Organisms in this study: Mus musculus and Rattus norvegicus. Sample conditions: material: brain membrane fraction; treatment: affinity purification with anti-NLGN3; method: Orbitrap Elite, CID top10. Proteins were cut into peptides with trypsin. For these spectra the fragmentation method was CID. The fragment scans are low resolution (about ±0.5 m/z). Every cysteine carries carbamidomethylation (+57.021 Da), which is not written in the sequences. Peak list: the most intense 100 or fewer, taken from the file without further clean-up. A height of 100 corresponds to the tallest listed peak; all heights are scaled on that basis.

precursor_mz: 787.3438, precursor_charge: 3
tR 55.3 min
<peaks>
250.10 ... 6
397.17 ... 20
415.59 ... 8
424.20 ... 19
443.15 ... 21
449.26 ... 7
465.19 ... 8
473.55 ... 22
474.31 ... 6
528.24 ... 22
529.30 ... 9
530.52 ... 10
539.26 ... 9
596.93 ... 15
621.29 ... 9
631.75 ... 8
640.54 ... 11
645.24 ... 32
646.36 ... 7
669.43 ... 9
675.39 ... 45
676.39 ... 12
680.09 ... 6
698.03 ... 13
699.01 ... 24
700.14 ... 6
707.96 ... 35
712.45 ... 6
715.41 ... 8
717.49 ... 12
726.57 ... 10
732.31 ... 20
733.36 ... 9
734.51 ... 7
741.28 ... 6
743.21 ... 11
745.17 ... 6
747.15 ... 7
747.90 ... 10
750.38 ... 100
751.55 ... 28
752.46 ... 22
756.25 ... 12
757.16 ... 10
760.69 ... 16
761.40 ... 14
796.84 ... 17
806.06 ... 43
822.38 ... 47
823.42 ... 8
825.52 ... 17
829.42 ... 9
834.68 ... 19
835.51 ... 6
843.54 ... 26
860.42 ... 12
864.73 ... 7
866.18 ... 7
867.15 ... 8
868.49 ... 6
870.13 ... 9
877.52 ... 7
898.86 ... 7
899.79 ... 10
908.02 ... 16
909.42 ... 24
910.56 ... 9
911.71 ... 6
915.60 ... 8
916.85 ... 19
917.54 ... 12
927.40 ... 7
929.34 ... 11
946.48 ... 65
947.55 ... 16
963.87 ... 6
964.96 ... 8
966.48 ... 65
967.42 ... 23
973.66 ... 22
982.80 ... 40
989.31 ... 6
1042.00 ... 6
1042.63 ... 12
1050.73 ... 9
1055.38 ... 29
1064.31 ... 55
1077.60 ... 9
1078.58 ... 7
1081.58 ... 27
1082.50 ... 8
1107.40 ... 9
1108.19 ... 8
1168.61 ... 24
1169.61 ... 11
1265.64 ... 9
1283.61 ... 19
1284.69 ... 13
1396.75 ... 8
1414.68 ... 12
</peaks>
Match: NYKNTEPVMDSDGSFFMYSK - 99%
Modifications: none; Calculated mass: 2359.0137 Da; Explained intensity: 63%; Bonds covered: 16 of 19; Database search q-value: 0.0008; Precursor neutral mass: 2359.010 Da
Fragment matches: [(397.17, "y3"), (528.24, "y4"), (675.39, "y5"), (822.38, "y6"), (909.42, "y7"), (966.48, "y8"), (1081.58, "y9"), (1168.61, "y10"), (1283.61, "y11"), (1414.68, "y12"), (707.96, "y12^2+"), (806.06, "y14^2+"), (1042.00, "y18^2+"), (621.29, "b5"), (750.38, "b6"), (424.20, "b7^2+"), (946.48, "b8"), (1077.60, "b9"), (539.26, "b9^2+"), (596.93, "b10^2+"), (640.54, "b11^2+"), (698.03, "b12^2+"), (726.57, "b13^2+"), (843.54, "b15^2+"), (916.85, "b16^2+"), (982.80, "b17^2+"), (1064.31, "b18^2+"), (1107.40, "b19^2+"), (732.31, "b6-H2O"), (829.42, "b7-H2O"), (717.49, "b13-H2O^2+"), (908.02, "b16-H2O^2+"), (973.66, "b17-H2O^2+"), (250.10, "a2"), (529.30, "y4 isotope"), (676.39, "y5 isotope"), (751.55, "b6 isotope"), (823.42, "y6 isotope"), (910.56, "y7 isotope"), (947.55, "b8 isotope"), (967.42, "y8 isotope"), (1078.58, "b9 isotope"), (1082.50, "y9 isotope"), (1169.61, "y10 isotope"), (1284.69, "y11 isotope")]